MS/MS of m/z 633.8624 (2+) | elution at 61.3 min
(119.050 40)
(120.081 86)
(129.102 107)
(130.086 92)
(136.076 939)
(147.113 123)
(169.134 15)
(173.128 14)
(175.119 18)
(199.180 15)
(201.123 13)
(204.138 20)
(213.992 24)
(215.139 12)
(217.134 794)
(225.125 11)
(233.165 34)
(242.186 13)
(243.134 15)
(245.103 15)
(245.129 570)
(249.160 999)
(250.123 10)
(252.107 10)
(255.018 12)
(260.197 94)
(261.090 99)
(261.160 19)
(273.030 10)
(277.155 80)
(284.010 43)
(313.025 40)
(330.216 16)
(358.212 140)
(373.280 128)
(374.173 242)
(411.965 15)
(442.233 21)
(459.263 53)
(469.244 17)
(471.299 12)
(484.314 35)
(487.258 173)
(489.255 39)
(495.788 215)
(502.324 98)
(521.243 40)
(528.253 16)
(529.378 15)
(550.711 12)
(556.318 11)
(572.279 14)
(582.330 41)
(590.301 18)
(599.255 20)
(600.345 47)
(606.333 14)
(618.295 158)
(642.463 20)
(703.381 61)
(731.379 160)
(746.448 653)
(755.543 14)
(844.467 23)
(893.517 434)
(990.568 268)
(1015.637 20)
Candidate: YLPFIMELLK
Posterior probability: 99%
Modifications: none
Chemical formula: C63H99N11O14S
Monoisotopic mass: 1265.7094 Da
Precursor mass error: +0.7 ppm
Backbone bonds with an ion: 7 of 9
Organism: Homo sapiens
Measured neutral mass: 1265.710 Da
Assigned peaks: a2 = 249.160 | imm. Y = 136.076 | internal PF-CO = 217.134 | y6 = 746.448 | internal PF = 245.129 | y7 = 893.517 | y8 = 990.568 | internal IME = 374.173 | y8²⁺ = 495.788 | internal IMEL = 487.258 | internal PFIMEL = 731.379 | internal PFIME = 618.295 | internal LPF = 358.212 | y3 = 373.280 | y1 = 147.113 | y1-H2O = 129.102 | internal ME = 261.090 | y4 = 502.324 | y2 = 260.197 | y1-NH3 = 130.086 | imm. F = 120.081 | b2 = 277.155 | internal FIME = 521.243 | internal PFIM = 489.255 | y4-H2O = 484.314 | internal FI-CO = 233.165 | internal FI = 261.160 | internal EL = 243.134 | y2-H2O = 242.186 | internal EL-CO = 215.139 | internal LPFI = 471.299 | internal EL-H2O = 225.125

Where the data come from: In terms of species, the sample is from Homo sapiens. Precursor fragmentation: HCD.